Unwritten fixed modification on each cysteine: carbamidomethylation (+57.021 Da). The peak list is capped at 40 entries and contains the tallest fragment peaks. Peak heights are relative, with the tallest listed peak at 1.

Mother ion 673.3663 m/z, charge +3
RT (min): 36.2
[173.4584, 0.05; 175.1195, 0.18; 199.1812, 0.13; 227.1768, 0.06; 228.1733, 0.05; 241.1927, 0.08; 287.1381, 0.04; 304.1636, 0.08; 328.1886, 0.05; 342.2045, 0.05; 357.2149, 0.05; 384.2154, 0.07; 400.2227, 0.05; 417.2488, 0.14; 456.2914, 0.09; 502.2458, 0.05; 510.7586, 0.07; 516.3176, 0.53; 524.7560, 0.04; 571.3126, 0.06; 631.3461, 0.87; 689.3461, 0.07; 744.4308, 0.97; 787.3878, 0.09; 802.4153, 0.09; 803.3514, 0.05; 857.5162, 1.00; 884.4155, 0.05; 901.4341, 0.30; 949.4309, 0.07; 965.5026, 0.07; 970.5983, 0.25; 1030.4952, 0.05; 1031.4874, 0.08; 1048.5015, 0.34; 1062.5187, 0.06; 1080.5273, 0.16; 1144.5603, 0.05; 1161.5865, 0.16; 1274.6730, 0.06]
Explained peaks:
175.1195: y1
304.1636: y2
417.2488: y3
516.3176: y4
631.3461: y5
744.4308: y6
857.5162: y7
970.5983: y8
228.1733: b2
357.2149: b3
571.3126: b5
787.3878: b7
901.4341: b8
1048.5015: b9
524.7560: b9++
1161.5865: b10
1274.6730: b11
287.1381: y2-NH3
400.2227: y3-NH3
1030.4952: b9-H2O
1144.5603: b10-NH3
199.1812: internal LL-CO
227.1768: internal LL
328.1886: internal IDV
342.2045: internal LID
Rank 1: VKEVDTDNFLLIDVLER [near certain, 99%]
Molecular formula: C90H148N22O30
Calculated mass: 2017.0732 Da
Backbone bonds with an ion: 13 of 16
From protein: Uncharacterized protein (HMPREF0397_0003, D5R9W8)
Position in protein: 97-113
Species: Fusobacterium nucleatum
Observed mass: 2017.077 Da

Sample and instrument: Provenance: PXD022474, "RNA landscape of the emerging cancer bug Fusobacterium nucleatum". The specimen is from Fusobacterium nucleatum subsp. nucleatum ATCC 23726. Sample conditions: strain: ATCC 23726. Digestion was done with trypsin. Peptides were fragmented with HCD and the spectra were recorded on Orbitrap Fusion.